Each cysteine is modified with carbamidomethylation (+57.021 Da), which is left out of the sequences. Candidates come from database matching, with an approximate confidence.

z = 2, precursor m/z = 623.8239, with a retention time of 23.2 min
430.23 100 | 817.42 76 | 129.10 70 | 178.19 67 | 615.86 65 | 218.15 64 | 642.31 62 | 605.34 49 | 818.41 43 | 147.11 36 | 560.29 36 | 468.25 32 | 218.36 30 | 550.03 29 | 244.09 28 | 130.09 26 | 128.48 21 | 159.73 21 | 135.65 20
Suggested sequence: KPEHIPDPDAK [85%] or none of these [15%]
PTMs: none
Elemental formula: C55H87N15O18
Precursor mass error: -1.7 ppm
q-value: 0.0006
Protein match: Calreticulin (CALR, P27797)
Residues: 238-248
Observed mass: 1245.633 Da
Ions assigned: 129.10 is y1-18 | 130.09 is y1-17 | 147.11 is y1 | 218.15 is y2 | 430.23 is y4 | 605.34 is b5 | 642.31 is y6 | 817.42 is b7

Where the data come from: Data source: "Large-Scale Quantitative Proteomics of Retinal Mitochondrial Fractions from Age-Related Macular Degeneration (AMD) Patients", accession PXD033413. The material is from Homo sapiens. Sample details: material: retinal pigment epithelium, organelle-enriched fraction; clinical group: early AMD (Minnesota Grading System stage 2). The proteins underwent trypsin digestion. The experiment used Orbitrap Fusion Lumos as its mass spectrometer.